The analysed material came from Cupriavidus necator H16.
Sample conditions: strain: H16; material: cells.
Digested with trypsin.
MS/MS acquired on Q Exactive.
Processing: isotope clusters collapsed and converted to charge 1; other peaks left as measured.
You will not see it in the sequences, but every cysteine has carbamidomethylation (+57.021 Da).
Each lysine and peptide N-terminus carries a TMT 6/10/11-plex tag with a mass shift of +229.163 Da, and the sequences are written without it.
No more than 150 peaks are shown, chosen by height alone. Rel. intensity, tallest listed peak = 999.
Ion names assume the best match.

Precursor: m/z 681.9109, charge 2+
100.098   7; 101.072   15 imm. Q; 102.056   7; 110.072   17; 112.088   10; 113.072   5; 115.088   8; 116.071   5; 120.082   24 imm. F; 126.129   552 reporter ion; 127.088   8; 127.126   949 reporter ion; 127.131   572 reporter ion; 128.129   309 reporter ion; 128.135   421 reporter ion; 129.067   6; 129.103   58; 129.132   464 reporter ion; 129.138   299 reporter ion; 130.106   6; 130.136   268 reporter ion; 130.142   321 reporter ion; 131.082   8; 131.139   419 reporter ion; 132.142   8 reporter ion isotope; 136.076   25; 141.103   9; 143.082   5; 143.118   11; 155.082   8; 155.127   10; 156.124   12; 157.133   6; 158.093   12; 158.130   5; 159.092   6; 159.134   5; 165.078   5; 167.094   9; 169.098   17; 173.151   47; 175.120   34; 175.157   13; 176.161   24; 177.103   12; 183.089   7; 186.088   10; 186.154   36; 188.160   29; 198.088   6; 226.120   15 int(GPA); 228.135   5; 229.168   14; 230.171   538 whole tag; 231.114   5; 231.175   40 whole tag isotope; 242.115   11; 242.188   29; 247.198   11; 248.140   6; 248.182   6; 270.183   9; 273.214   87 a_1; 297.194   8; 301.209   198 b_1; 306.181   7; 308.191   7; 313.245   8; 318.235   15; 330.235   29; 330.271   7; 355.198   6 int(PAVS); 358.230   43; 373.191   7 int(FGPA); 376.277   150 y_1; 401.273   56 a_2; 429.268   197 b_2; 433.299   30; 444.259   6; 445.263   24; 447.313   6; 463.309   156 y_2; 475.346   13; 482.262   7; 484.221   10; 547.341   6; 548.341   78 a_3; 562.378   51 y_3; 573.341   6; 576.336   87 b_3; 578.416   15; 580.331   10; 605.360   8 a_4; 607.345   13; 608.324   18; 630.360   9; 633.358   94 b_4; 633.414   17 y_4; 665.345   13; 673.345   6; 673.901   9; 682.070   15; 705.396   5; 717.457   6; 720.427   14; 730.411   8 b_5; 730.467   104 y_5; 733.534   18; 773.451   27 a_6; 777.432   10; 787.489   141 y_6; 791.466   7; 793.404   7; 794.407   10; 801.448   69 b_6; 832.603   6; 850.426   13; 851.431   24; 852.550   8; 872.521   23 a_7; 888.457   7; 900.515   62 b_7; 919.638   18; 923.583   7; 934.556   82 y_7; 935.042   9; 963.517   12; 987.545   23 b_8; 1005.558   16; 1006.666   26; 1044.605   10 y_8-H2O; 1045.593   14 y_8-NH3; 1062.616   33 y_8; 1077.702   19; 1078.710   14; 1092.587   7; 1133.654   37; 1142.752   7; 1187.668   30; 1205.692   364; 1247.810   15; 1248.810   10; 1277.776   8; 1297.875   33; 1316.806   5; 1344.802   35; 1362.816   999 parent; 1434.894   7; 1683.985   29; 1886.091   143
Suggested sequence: AQFGPAVSK [very strong, 99%]
Elemental formula: C57[13C]8H105N13[15N]2O16 | Error: -0.0 ppm | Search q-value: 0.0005 | Protein's organism: Cupriavidus necator | Measured neutral mass: 1361.807 Da